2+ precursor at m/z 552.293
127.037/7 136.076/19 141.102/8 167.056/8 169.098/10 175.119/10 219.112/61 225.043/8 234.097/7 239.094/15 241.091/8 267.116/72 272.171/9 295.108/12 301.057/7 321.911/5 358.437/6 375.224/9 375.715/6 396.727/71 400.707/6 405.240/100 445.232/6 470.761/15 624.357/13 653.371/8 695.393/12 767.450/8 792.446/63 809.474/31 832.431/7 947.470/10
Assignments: [(136.08, "imm(Y)"), (141.10, "int(PA-CO)"), (169.10, "int(PA)"), (175.12, "y1"), (267.12, "a2"), (272.17, "y2"), (295.11, "b2"), (396.73, "y7-NH3²⁺"), (405.24, "y7²⁺"), (470.76, "y8²⁺"), (624.36, "y5-NH3"), (695.39, "y6-NH3"), (792.45, "y7-NH3"), (809.47, "y7")]
Ranked matches:
  YMPAVRNPR (0.95)
Mods: none | Chemical formula: C48H78N16O12S | Calculated mass: 1102.5706 Da | Cleavages seen: 4 of 8 | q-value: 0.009 | Order not fixed by the main ion series: P3-N7

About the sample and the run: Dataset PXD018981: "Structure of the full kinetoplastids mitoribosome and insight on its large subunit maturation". Organisms in this study: Leishmania tarentolae and Trypanosoma cruzi cruzi. The proteins were cleaved with trypsin. Spectrometer: Q Exactive.